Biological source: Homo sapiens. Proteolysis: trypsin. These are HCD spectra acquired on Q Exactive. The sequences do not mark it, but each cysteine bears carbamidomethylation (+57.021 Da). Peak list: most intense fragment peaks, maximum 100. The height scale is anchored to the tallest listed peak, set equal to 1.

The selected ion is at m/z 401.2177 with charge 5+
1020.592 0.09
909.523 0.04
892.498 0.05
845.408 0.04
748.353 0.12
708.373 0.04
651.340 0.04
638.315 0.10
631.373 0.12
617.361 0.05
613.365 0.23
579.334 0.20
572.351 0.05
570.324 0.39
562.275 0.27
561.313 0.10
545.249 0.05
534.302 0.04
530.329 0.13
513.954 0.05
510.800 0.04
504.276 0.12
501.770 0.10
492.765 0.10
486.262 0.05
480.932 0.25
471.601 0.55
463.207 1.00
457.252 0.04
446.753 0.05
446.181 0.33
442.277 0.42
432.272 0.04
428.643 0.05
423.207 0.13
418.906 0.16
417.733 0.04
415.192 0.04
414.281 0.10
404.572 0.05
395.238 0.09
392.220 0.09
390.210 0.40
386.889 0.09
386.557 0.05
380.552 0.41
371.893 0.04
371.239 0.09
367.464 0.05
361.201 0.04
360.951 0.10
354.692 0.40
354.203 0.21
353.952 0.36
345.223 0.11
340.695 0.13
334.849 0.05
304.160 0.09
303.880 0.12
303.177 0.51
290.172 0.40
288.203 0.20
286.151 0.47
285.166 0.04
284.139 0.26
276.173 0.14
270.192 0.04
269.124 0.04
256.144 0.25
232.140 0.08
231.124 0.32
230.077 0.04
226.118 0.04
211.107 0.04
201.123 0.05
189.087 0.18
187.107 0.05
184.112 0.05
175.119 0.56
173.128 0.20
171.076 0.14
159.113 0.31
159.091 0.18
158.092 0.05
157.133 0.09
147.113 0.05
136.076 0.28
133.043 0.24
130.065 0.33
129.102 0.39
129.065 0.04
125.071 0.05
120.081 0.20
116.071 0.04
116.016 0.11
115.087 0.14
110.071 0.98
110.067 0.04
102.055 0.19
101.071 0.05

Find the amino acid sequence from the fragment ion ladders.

Precursor neutral mass is 2001.052 Da (m/z 401.2177, charge state 5+).

For the y series, read from the C-terminus and start from water plus a proton (19.018):
y1 175.119: +156.101 = R
y2 303.177: +128.058 = Q
y3 463.207: +160.030 = C(+57.02)
y4 562.275: +99.068 = V
y5 748.353: +186.078 = W
y6 845.408: +97.055 = P
From the final y ion to the whole peptide (MH+): 1156.65 = an unread stretch

In the b series, reading runs from the N-terminus and begins at a proton (1.007):
b2 270.192: +269.185 = a gap that fits L/I + R (order open)
b3 371.239: +101.047 = T
b4 442.277: +71.038 = A
b5 579.334: +137.057 = H
b6 708.373: +129.039 = E
b8 892.498: +184.125 = a gap that fits A + L/I (order open)
b9 1020.592: +128.094 = K

From b 1020.592, y 845.408 and the neutral mass: 137.07 = H

The steps fix [269.185 Da]TAHE[184.125 Da]KHPWVCQR, where a mass stands for residues that they leave open.

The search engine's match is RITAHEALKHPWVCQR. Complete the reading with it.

RI accounts for the 269.185 gap (calc. 269.185).
AL accounts for the 184.125 gap (calc. 184.121).
The whole peptide comes to 2001.048 Da, against 2001.052 measured.

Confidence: 0.99
Peak annotations: 101.071 -> Q immonium | 102.055 -> E immonium | 110.071 -> H immonium | 133.043 -> C(cam) immonium | 158.092 -> y1-NH3 | 159.091 -> W immonium | 175.119 -> y1 | 256.144 -> int PW-CO | 270.192 -> b2 | 284.139 -> int PW | 285.166 -> y2-H2O | 286.151 -> y2-NH3 | 290.172 -> b5^2 | 303.177 -> y2 | 354.692 -> b6^2 | 371.239 -> b3 | 386.557 -> b10^3 | 390.210 -> b7^2 | 414.281 -> a4 | 418.906 -> b11^3 | 423.207 -> y6^2 | 442.277 -> b4 | 446.181 -> y3-NH3 | 446.753 -> b8^2 | 463.207 -> y3 | 480.932 -> b12^3 | 510.800 -> b9^2 | 513.954 -> b13^3 | 545.249 -> y4-NH3 | 562.275 -> y4 | 570.324 -> b10-H2O^2 | 579.334 -> b5 | 708.373 -> b6 | 748.353 -> y5 | 845.408 -> y6 | 892.498 -> b8 | 1020.592 -> b9